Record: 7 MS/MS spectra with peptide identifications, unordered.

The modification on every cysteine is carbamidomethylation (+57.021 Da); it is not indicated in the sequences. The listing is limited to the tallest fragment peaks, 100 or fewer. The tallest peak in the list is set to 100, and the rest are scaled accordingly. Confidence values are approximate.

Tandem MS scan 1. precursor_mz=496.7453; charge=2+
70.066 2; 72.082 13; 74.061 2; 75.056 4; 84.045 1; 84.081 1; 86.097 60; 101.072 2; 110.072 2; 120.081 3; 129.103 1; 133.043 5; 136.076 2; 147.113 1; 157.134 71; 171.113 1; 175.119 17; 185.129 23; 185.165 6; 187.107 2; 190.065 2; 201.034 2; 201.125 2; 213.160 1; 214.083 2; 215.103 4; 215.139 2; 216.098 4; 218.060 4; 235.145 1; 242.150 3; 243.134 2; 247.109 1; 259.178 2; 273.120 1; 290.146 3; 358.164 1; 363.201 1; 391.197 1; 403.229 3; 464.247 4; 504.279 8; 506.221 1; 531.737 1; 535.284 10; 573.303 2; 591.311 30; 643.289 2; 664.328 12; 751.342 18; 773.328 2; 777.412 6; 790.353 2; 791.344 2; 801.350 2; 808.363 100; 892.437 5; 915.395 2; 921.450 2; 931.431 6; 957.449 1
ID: ALGCSTIDR, 99%
Assigned peaks: 74.061 is imm. T; 86.097 is imm. L/I; 133.043 is imm. C(cam); 157.134 is a2; 171.113 is int LG; 175.119 is y1; 185.129 is b2; 190.065 is int GC-CO; 215.139 is int TI; 218.060 is int GC; 242.150 is b3; 273.120 is y2-NH3; 290.146 is y2; 403.229 is y3; 504.279 is y4; 573.303 is y5-H2O; 591.311 is y5; 751.342 is y6; 790.353 is y7-H2O; 791.344 is y7-NH3; 808.363 is y7; 921.450 is y8

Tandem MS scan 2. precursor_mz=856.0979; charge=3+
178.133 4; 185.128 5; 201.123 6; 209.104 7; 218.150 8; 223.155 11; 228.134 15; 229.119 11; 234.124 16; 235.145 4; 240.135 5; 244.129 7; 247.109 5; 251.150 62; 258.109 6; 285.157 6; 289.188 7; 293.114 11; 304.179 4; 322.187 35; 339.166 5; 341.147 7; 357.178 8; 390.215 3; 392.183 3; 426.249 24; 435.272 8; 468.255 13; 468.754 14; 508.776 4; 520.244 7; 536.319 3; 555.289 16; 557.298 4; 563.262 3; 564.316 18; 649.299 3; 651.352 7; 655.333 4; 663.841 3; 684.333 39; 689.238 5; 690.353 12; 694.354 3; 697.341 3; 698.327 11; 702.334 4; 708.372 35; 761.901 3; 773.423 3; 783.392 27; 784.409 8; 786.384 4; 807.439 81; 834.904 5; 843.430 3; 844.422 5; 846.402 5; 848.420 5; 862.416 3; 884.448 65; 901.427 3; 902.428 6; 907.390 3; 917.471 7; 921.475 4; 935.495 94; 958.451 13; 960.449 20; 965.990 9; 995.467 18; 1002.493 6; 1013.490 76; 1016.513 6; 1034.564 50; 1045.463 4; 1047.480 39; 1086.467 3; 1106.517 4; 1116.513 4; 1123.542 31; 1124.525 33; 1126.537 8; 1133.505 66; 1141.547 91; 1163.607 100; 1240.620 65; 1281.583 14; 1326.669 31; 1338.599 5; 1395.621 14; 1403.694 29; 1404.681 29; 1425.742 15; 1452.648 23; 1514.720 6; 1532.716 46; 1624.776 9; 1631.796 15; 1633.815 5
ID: LHALESGVQVEYVQETVEEHAAK, 99%
Assigned peaks: 185.128 is int AL; 201.123 is y2-NH3; 209.104 is int HA; 218.150 is y2; 223.155 is a2; 228.134 is int VQ; 229.119 is int VE; 244.129 is int SGV; 251.150 is b2; 258.109 is int QE; 285.157 is int GVQ; 289.188 is y3; 293.114 is int EY; 304.179 is b3-H2O; 322.187 is b3; 339.166 is int QVE-H2O; 357.178 is int QVE; 392.183 is int VEY; 426.249 is y4; 435.272 is b4; 468.255 is b9²⁺; 468.754 is b9²⁺+i; 508.776 is b10-H2O²⁺; 520.244 is int QVEY; 536.319 is a5; 555.289 is y5; 564.316 is b5; 651.352 is b6; 655.333 is b12-NH3²⁺; 663.841 is b12²⁺; 684.333 is y6; 690.353 is b7-H2O; 708.372 is b7; 807.439 is b8; 884.448 is y8; 935.495 is b9; 1013.490 is y9; 1034.564 is b10; 1123.542 is y10-H2O; 1124.525 is y10-NH3; 1141.547 is y10; 1163.607 is b11; 1240.620 is y11; 1326.669 is b12; 1403.694 is y12; 1425.742 is b13; 1514.720 is y13-H2O; 1532.716 is y13; 1631.796 is y14

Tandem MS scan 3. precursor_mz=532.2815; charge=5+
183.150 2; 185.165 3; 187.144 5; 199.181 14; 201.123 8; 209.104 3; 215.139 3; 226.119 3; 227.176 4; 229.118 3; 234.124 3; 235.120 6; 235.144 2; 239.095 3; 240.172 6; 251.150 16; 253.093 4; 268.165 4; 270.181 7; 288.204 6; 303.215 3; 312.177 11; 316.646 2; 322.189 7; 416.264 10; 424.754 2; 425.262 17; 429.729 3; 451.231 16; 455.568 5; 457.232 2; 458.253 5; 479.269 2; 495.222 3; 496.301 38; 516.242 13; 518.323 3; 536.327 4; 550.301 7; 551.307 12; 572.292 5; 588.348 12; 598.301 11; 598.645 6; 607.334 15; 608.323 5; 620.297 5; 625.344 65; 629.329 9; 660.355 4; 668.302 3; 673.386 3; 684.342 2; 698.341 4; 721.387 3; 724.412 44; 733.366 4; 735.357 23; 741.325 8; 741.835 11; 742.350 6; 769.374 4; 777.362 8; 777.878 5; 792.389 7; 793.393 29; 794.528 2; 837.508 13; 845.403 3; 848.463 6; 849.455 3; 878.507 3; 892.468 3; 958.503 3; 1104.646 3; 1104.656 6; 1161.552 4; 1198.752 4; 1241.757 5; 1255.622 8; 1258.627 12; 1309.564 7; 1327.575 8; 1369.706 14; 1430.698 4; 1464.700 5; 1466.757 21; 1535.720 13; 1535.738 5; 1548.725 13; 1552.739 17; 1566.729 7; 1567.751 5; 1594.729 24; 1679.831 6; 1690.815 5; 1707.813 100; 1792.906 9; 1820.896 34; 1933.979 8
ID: ILHDLEHSSEPHSAPGILVEALHR, 99%
Assigned peaks: 199.181 is a2; 201.123 is int DL-CO; 226.119 is int APG; 227.176 is b2; 229.118 is int DL; 235.120 is int PH; 251.150 is int LH; 253.093 is int HD; 268.165 is int PGI; 312.177 is y2; 322.189 is int ALH; 425.262 is y3; 429.729 is b7²⁺; 451.231 is int EALH; 479.269 is b4; 495.222 is int HDLE; 496.301 is y4; 588.348 is y11²⁺; 607.334 is y5-H2O; 608.323 is y5-NH3; 625.344 is y5; 698.341 is b12²⁺; 721.387 is b6; 724.412 is y6; 777.362 is b14²⁺; 837.508 is y7; 845.403 is b16-H2O²⁺; 958.503 is b18-H2O²⁺; 1104.656 is y10; 1161.552 is b10; 1258.627 is b11; 1464.700 is b13-H2O; 1535.720 is b14-H2O; 1707.813 is b16; 1792.906 is a17; 1820.896 is b17; 1933.979 is b18

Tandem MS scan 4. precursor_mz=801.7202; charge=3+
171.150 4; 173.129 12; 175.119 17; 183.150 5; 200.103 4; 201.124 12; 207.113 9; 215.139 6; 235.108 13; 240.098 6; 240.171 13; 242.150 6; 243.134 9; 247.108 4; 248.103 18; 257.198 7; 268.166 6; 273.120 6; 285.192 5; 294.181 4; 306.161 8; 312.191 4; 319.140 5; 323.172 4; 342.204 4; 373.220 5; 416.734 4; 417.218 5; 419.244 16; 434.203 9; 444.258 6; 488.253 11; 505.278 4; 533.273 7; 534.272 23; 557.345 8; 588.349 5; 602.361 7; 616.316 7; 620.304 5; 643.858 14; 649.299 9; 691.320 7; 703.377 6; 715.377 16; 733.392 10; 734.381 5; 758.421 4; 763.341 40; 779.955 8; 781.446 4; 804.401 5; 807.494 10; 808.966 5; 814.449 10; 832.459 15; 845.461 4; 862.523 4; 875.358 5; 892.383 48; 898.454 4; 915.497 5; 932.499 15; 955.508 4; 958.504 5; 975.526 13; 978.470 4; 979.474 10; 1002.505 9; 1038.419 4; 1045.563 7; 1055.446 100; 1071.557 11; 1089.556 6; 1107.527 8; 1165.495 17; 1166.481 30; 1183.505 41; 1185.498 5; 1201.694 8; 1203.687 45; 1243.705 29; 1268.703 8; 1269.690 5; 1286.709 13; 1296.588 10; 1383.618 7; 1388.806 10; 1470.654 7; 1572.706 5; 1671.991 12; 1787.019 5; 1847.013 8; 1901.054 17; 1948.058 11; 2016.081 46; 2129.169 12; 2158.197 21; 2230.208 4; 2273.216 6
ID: YAAQVSIVTSSLQYENDDLMR, 99%
Assigned peaks: 173.129 is int SI-CO; 175.119 is y1; 200.103 is int AQ; 201.124 is int SI; 207.113 is a2; 235.108 is b2; 242.150 is int LQ; 306.161 is y2; 419.244 is y3; 434.203 is b4; 505.278 is a5; 533.273 is b5; 534.272 is y4; 620.304 is b6; 649.299 is y5; 715.377 is b7-H2O; 733.392 is b7; 763.341 is y6; 814.449 is b8-H2O; 832.459 is b8; 875.358 is y7-NH3; 892.383 is y7; 915.497 is b9-H2O; 1038.419 is y8-NH3; 1055.446 is y8; 1089.556 is b11-H2O; 1165.495 is y9-H2O; 1166.481 is y9-NH3; 1183.505 is y9; 1296.588 is y10; 1383.618 is y11; 1470.654 is y12

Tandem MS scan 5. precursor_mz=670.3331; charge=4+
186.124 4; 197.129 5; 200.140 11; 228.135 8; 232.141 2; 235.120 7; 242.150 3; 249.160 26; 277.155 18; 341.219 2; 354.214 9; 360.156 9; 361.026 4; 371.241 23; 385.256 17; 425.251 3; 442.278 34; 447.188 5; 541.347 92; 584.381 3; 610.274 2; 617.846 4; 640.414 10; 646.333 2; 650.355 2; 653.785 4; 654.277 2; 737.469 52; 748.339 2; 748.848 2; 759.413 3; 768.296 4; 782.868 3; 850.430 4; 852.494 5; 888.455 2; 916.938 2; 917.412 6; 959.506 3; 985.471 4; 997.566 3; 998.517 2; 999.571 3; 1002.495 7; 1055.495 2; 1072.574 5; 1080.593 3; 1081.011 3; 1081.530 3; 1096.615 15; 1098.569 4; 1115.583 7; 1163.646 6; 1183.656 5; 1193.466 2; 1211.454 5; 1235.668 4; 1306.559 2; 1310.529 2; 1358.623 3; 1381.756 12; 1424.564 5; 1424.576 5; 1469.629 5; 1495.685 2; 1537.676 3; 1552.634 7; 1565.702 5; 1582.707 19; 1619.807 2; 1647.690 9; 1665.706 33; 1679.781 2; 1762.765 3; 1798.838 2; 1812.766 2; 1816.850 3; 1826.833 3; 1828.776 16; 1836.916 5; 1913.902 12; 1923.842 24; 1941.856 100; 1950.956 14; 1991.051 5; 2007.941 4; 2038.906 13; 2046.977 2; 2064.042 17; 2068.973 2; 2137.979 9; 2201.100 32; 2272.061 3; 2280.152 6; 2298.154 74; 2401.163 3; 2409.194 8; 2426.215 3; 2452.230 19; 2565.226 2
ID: IYIQNVDHCNTHSPFDPVVAPVR, 99%
Assigned peaks: 186.124 is y3²⁺; 197.129 is int PV; 242.150 is int IQ; 249.160 is a2; 277.155 is b2; 354.214 is y3-NH3; 360.156 is int PFD; 371.241 is y3; 425.251 is y4-NH3; 442.278 is y4; 447.188 is int SPFD; 541.347 is y5; 640.414 is y6; 737.469 is y7; 748.339 is b12²⁺; 852.494 is y8; 916.938 is y16²⁺; 999.571 is y9; 1081.011 is y19²⁺; 1096.615 is y10; 1183.656 is y11; 1358.623 is b11; 1495.685 is b12; 1582.707 is b13; 1798.838 is a15; 1826.833 is b15; 1923.842 is b16-H2O; 1941.856 is b16; 2038.906 is b17; 2046.977 is y18; 2137.979 is b18; 2272.061 is y20-NH3; 2565.226 is y22

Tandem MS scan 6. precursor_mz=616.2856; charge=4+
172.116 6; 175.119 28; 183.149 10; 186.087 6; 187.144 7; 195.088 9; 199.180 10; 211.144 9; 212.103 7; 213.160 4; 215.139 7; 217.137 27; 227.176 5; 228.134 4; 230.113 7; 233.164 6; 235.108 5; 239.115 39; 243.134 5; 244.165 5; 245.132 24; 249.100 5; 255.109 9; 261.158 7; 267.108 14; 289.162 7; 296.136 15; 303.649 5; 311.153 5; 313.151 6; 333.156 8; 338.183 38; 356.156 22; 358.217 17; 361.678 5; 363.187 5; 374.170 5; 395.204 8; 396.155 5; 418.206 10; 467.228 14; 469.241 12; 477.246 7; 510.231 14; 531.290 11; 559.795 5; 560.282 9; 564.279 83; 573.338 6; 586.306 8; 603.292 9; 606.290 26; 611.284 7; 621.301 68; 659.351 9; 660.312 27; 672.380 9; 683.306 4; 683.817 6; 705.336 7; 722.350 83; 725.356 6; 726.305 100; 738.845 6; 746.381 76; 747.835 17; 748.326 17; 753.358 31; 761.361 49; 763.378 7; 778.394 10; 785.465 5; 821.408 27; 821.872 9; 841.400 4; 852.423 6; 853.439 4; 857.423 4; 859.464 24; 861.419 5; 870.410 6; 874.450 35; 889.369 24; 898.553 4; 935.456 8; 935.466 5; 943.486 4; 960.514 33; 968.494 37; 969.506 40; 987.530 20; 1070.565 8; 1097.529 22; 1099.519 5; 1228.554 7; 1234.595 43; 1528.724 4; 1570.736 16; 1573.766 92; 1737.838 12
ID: THGVDTDYPLEHEFVTGPEYR, 99%
Assigned peaks: 175.119 is y1; 183.149 is int PL-CO; 195.088 is int HG; 211.144 is int PL; 215.139 is int LE-CO; 239.115 is b2; 243.134 is int LE; 249.100 is int EH-H2O; 267.108 is int EH; 296.136 is b3; 311.153 is y5²⁺; 338.183 is y2; 361.678 is y6²⁺; 395.204 is b4; 396.155 is int EHE; 467.228 is y3; 477.246 is int PLEH; 510.231 is b5; 564.279 is y4; 603.292 is y5-H2O; 606.290 is int PLEHE; 611.284 is b6; 621.301 is y5; 683.306 is b12²⁺; 722.350 is y6; 726.305 is b7; 747.835 is b13²⁺; 753.358 is int PLEHEF; 778.394 is y13-H2O²⁺; 821.408 is y7; 889.369 is b8; 968.494 is y8; 969.506 is y8+i; 1097.529 is y9; 1099.519 is b10; 1228.554 is b11; 1234.595 is y10; 1573.766 is y13

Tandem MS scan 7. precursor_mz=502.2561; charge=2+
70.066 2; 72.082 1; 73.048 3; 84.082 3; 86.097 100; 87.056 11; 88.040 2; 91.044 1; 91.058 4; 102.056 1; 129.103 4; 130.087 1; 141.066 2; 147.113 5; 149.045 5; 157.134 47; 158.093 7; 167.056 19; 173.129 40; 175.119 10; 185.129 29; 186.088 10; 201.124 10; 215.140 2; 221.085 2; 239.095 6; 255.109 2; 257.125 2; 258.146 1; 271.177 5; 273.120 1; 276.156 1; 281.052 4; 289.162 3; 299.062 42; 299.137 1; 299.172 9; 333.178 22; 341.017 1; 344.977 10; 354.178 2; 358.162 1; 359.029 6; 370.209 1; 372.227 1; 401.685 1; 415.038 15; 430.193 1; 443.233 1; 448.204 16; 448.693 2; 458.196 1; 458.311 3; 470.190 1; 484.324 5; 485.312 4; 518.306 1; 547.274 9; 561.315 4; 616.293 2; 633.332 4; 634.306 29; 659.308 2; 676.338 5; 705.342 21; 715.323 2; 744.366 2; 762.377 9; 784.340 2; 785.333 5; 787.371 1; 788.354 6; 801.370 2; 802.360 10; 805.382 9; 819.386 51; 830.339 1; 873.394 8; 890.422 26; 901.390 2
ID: LANASVDGEK, 99%
Assigned peaks: 72.082 is imm. V; 84.082 is imm. K-NH3; 86.097 is imm. L/I; 87.056 is imm. N; 88.040 is imm. D; 102.056 is imm. E; 129.103 is y1-H2O; 130.087 is y1-NH3; 147.113 is y1; 157.134 is a2; 158.093 is int AN-CO; 185.129 is b2; 186.088 is int AN; 255.109 is int NAS-H2O; 257.125 is int ANA; 258.146 is y2-H2O; 271.177 is a3; 273.120 is int NAS; 276.156 is y2; 299.172 is b3; 333.178 is y3; 370.209 is b4; 401.685 is y8-NH3²⁺; 430.193 is y4-H2O; 448.204 is y4; 547.274 is y5; 616.293 is y6-H2O; 634.306 is y6; 705.342 is y7; 801.370 is y8-H2O; 802.360 is y8-NH3; 819.386 is y8; 873.394 is y9-NH3; 890.422 is y9

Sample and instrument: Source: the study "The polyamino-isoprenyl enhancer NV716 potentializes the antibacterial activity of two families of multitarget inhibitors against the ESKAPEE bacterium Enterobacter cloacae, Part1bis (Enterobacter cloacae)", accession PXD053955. Sample from Enterobacter cloacae. Digestion enzyme: trypsin. Acquired on Q Exactive Plus. Fragment m/z values are singly charged equivalents where a charge could be assigned, and as recorded otherwise.